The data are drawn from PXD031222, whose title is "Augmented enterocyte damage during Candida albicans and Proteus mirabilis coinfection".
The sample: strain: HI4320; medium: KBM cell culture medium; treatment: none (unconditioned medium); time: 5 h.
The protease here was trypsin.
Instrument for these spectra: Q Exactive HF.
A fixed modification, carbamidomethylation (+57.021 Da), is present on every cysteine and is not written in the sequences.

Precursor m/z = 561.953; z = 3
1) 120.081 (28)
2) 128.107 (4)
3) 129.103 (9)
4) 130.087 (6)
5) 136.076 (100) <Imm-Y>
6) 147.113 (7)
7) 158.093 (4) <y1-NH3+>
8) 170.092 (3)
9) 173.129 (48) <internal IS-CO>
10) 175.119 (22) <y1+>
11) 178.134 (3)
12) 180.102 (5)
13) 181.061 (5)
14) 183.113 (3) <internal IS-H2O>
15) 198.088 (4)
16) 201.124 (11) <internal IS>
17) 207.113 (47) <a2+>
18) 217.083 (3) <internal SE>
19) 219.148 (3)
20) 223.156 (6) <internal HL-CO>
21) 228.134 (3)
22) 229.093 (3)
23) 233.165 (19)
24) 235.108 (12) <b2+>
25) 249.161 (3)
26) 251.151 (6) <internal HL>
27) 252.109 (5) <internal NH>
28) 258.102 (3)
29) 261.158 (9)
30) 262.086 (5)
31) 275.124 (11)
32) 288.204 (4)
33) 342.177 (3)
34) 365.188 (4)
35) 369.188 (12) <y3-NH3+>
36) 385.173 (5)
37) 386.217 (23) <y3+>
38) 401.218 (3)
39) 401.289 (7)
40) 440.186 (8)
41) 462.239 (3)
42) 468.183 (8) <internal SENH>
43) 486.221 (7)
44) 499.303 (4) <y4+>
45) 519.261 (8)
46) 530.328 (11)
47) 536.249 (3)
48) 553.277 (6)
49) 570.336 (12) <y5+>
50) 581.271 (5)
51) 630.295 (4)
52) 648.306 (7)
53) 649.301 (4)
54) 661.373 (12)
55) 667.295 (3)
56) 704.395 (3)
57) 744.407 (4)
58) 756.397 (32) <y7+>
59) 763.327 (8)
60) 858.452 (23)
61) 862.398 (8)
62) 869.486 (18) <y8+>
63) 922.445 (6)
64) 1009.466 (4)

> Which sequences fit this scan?
AYISENHLGEAIPNR - 0.99
Probable co-eluting peptide: IFVDEGPSMK (2+), giving 147.113 = y1+ | 261.158 = b2+ | 365.188 = y3+ | 462.239 = y4+ | 519.261 = y5+ | 648.306 = y6+ | 763.327 = y7+ | 862.398 = y8+ | 1009.466 = y9+